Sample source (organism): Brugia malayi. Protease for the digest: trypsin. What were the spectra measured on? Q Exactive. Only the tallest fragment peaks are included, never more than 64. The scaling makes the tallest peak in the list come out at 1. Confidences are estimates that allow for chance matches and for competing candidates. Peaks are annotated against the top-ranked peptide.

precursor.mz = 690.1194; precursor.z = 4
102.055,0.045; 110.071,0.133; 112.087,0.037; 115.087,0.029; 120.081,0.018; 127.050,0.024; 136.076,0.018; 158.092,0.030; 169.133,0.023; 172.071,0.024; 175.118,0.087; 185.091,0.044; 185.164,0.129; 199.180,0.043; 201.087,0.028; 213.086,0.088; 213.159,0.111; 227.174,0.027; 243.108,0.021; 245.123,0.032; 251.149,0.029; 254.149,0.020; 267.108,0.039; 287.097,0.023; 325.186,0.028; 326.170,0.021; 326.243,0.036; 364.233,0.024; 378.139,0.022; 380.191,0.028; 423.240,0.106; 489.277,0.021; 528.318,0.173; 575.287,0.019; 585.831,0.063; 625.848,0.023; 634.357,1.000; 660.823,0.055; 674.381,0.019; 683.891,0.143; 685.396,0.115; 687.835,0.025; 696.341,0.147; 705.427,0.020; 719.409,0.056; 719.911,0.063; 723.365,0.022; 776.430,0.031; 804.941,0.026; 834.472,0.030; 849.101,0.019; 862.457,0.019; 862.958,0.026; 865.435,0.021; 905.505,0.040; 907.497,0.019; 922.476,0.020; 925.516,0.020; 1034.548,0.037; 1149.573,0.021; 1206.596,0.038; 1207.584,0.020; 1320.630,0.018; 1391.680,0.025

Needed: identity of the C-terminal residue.
Arginine (R).

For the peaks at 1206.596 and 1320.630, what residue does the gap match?
Here the gap is 114.034, a match for asparagine (N) with its residue mass of 114.043.

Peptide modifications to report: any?
No, none.

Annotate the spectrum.
* 175.12 = y1 +R
* 489.28 = y5
* 685.40 = y7 +PV
* 528.32 = y10^2 +LTR
* 585.83 = y11^2 +D
* 634.36 = y12^2 +P
* 423.24 = y12^3
* 683.89 = y13^2 +V
* 719.41 = y14^2 +A
* 776.43 = y15^2 +N
* 804.94 = y16^2 +G
* 862.46 = y17^2 +D
* 849.10 = y24^3
* 213.16 = b2 +LV
* 326.24 = b3 +I
* 705.43 = b6 +LHE
* 834.47 = b7 +E
* 905.51 = b8 +A
* 1034.55 = b9 +E
* 1149.57 = b10 +D
* 575.29 = b10^2
* 1206.60 = b11 +G
* 1320.63 = b12 +N
* 660.82 = b12^2
* 1391.68 = b13 +A
* 696.34 = b13^2
* 158.09 = y1-17
* 245.12 = y2-17
* 925.52 = y9-17
* 625.85 = y12-17^2
* 687.84 = b13-17^2
* 185.16 = a2
* 172.07 = int(GN)
* 185.09 = int(PD-28)
* 199.18 = int(IL-28)
* 201.09 = int(EA)
* 213.09 = int(PD)
* 227.17 = int(IL)
* 243.11 = int(GNA)
* 251.15 = int(LH)
* 254.15 = int(PVG)
* 267.11 = int(HE)
* 287.10 = int(DGN)
* 325.19 = int(PVGA)
* 326.17 = int(PDL)
* 364.23 = int(ILH)
* 380.19 = int(LHE)
* 102.06 = immonium E
* 110.07 = immonium H
* 112.09 = immonium R-17
* 719.91 = y14^2 iso1
* 862.96 = y17^2 iso1

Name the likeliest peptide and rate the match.
LVILHEEAEDGNAVPDLTRPVGAVSR
Est. probability: 99%
Alternative assignments: n/a

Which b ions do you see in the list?
b2, b3, b6, b7, b8, b9, b10, b11, b12 and b13.

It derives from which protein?
Vinculin (Bma-deb-1, A0A0K0JS71), residues 23 to 48.